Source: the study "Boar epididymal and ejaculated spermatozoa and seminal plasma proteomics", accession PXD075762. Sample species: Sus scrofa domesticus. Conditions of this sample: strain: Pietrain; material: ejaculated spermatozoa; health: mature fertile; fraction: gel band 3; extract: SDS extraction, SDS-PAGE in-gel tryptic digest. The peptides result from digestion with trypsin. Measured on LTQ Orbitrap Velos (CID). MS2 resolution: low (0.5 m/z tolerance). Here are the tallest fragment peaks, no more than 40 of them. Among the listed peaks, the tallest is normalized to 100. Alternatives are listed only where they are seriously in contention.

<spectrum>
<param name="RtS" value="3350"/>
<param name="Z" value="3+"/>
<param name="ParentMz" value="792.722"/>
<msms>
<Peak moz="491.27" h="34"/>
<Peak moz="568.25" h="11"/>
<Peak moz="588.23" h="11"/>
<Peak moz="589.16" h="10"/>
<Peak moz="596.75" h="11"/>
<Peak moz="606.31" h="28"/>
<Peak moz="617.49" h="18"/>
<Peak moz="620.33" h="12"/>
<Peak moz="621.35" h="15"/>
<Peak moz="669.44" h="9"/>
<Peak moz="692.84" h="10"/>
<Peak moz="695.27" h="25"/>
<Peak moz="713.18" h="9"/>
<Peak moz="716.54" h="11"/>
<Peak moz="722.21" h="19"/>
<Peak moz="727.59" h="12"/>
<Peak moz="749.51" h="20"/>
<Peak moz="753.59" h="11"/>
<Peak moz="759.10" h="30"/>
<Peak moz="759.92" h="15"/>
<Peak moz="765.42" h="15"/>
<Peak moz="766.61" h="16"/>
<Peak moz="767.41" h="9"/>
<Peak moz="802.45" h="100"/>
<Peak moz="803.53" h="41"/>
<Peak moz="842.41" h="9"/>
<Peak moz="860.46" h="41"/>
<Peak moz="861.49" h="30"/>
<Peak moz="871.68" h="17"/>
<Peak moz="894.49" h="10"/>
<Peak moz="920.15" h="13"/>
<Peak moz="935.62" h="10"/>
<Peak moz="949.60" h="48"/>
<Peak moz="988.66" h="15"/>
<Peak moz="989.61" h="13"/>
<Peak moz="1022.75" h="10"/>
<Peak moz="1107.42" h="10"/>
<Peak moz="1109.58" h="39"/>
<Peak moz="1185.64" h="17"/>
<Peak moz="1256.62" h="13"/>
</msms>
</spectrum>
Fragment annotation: b5 or y10++ 568.25 | y11++ 596.75 | y5 617.49 | b12++ 621.35 | b13++ 695.27 | y6 716.54 | y13++ or y20+++ 722.21 | b14++ 759.10 | y8 860.46 | y8 13C 861.49 | b17-H2O++ 871.68 | y9 988.66
Best match: VLAHFPPGDSYGM[Oxidation]QGSVEEVLK
Assignment confidence: 90%
Modified residues: oxidation on M13
Monoisotopic mass: 2375.1467 Da
Share of listed intensity explained: 31%
Backbone bonds with an ion: 6 of 21
Neutral mass: 2375.144 Da
Residues the ladder does not order: V1-Y11, G15-S16, E18-K22